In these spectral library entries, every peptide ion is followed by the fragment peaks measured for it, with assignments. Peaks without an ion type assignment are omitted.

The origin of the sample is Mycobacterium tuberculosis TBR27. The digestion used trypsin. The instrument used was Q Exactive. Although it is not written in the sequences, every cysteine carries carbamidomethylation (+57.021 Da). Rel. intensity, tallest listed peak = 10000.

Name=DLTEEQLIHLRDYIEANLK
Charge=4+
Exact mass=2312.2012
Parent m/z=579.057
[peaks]
- 129.102: 947 y1-H2O
- 130.086: 351 y1-NH3
- 136.075: 129 imm(Y)
- 147.113: 687 y1
- 201.123: 10000 a2
- 203.103: 2179 int. TE-CO
- 213.086: 564 int. TE-H2O
- 229.118: 1492 b2
- 231.097: 1678 int. TE
- 240.098: 402 int. EQ-H2O
- 251.149: 130 int. IH
- 258.108: 356 int. EQ
- 260.197: 380 y2
- 342.128: 153 int. TEE-H2O
- 353.180: 193 int. EQL-H2O
- 357.214: 131 y3-NH3
- 360.140: 382 int. TEE
- 371.192: 150 int. EQL
- 374.238: 180 y3
- 445.277: 521 y4
- 457.917: 399 y11(3+)
- 488.201: 186 int. TEEQ
- 561.304: 333 y9(2+)
- 574.316: 420 y5
- 617.841: 695 y10(2+)
- 647.332: 313 b16(3+)
- 677.365: 148 y11-H2O(2+)
- 686.370: 2008 y11(2+)
- 695.705: 144 y17(3+)
- 698.303: 157 b6-H2O
- 742.915: 1459 y12(2+)
- 799.454: 1247 y13(2+)
- 799.954: 1405 y13(2+)+i
- 850.464: 347 y7
- 863.487: 1060 y14(2+)
- 919.007: 190 y15-H2O(2+)
- 928.007: 1174 y15(2+)
- 928.506: 1521 y15(2+)+i
How sure: 99%

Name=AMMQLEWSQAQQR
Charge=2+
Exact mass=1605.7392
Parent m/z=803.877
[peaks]
- 158.092: 329 y1-NH3
- 159.091: 765 imm(W)
- 175.090: 2341 a2
- 175.119: 2135 y1
- 200.103: 120 int. QA
- 203.085: 3474 b2
- 214.155: 392 int. QL-CO
- 215.140: 189 int. LE-CO
- 216.098: 192 int. SQ
- 225.124: 401 int. LE-H2O
- 235.092: 187 int. MM-CO
- 242.150: 665 int. QL
- 243.133: 183 int. LE
- 260.106: 5464 int. MQ
- 263.088: 307 int. MM
- 286.150: 454 y2-NH3
- 303.178: 1310 y2
- 328.165: 191 int. QAQ
- 334.125: 1135 b3
- 353.185: 200 int. QLE-H2O
- 371.193: 677 int. QLE
- 373.191: 1202 int. MQL
- 391.147: 798 int. MMQ
- 413.223: 136 y3-H2O
- 414.209: 355 y3-NH3
- 431.237: 1650 y3
- 434.189: 156 a4
- 445.160: 205 b4-NH3
- 462.182: 862 b4
- 502.278: 2529 y4
- 547.274: 183 a5
- 558.246: 157 b5-NH3
- 575.268: 740 b5
- 613.307: 651 y5-NH3
- 628.313: 795 y10-H2O(2+)
- 630.331: 2280 y5
- 700.338: 495 y6-NH3
- 704.307: 162 b6
- 717.363: 7383 y6
- 886.414: 605 y7-NH3
- 903.442: 10000 y7
- 1032.486: 8506 y8
- 1128.552: 418 y9-NH3
- 1145.570: 5225 y9
- 1255.625: 339 y10-H2O
- 1273.631: 1193 y10
- 1404.669: 677 y11
How sure: 99%

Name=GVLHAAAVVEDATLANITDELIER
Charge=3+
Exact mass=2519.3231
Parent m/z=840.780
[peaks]
- 129.103: 1114 a2
- 175.119: 4408 y1
- 229.118: 858 int. VE
- 242.150: 1216 int. AAV
- 344.144: 1734 int. VED
- 417.244: 1163 y3
- 530.327: 1280 y4
- 531.775: 1346 b11(2+)
- 549.318: 1041 b6
- 578.309: 1170 y10-H2O(2+)
- 608.818: 1358 b13-H2O(2+)
- 609.321: 1778 b13-H2O(2+)+i
- 620.350: 3305 b7
- 659.371: 3187 y5
- 719.419: 5841 b8
- 818.495: 4153 b9
- 875.443: 10000 y7
- 947.533: 1270 b10
- 1102.578: 5255 y9
- 1156.585: 1307 y10-NH3
- 1173.608: 5374 y10
- 1216.634: 1351 b13-H2O
How sure: 99%